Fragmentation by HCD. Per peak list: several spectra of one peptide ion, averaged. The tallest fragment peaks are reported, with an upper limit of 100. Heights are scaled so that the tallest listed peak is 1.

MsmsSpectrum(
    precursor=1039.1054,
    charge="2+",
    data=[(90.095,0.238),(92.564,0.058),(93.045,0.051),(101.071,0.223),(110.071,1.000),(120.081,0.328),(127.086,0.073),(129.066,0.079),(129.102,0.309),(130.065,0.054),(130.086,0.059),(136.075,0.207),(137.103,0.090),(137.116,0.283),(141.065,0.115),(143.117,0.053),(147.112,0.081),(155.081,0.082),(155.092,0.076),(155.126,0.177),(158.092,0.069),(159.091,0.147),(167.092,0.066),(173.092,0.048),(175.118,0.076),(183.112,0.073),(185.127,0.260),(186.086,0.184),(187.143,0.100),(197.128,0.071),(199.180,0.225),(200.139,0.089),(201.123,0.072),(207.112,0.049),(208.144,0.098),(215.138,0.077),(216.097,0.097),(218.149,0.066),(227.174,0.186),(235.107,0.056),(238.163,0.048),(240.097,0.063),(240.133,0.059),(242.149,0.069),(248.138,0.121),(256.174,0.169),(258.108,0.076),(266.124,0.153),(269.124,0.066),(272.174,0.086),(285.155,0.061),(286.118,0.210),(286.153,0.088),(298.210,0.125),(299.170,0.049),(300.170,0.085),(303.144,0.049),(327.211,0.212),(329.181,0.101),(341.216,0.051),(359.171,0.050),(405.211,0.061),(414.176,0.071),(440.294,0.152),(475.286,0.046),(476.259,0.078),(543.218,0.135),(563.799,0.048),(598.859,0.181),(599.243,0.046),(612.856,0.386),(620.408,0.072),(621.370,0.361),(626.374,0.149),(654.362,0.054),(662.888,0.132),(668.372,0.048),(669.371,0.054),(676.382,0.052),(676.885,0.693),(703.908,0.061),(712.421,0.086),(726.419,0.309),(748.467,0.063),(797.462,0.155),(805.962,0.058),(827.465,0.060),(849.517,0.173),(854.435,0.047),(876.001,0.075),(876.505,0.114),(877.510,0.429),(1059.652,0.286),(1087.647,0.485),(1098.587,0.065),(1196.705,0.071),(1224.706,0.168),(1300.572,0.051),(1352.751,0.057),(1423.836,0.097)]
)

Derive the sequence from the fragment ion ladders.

Precursor (2+) at m/z 1039.1054: neutral mass 2076.196 Da.

Reading from the C-terminal end, the y series starts at water plus a proton (19.018):
y1 155.126: +136.108 = K(+8.01)
y2 256.174: +101.048 = T
y3 327.211: +71.037 = A
y4 440.294: +113.083 = L/I
y5 626.374: +186.080 = W
Difference between MH+ and the last y ion: 1450.83 = a gap, left open

Reading the b ions from the N-terminus, with a proton (1.007) as the start:
b2 227.174: +226.167 = maybe L/I + L/I
b? 620.408: +393.234 = a gap, left open
b? 748.467: +128.059 = Q
b? 877.510: +129.043 = E
b? 1087.647: +210.137 = a gap (could be L/I + P, in either order)
b? 1224.706: +137.059 = H
b? 1352.751: +128.045 = Q

The complement of y 626.374 lies 99.09 from b 1352.751: V

Result: <gap 226.167><gap 393.234>QE<gap 210.137>HQVWLATK(+8), incomplete where a mass is shown. I and L are not distinguished.

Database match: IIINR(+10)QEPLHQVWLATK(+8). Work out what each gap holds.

226.167: II, 226.168 by calculation
393.234: INR(+10), 393.236 by calculation
210.137: PL, 210.137 by calculation
The peptide's calculated mass is 2076.196 Da.

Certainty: 99%
Fragment assignments: y1 at 155.126, y2 at 256.174, y3 at 327.211, y4 at 440.294, y5 at 626.374, b2 at 227.174, b5 at 620.408, b6 at 748.467, b7 at 877.510, b9 at 1087.647, b10 at 1224.706, b10++ at 612.856, b11 at 1352.751, b11++ at 676.885, b12++ at 726.419, b14++ at 876.001, y1-H2O at 137.116, y2-H2O at 238.163, b11-NH3++ at 668.372, a2 at 199.180, a7 at 849.517, a9 at 1059.652, a10 at 1196.705, internal-IIN at 341.216, internal-PLHQ at 476.259, Q immonium at 101.071, H immonium at 110.071, W immonium at 159.091, b14++ 13C at 876.505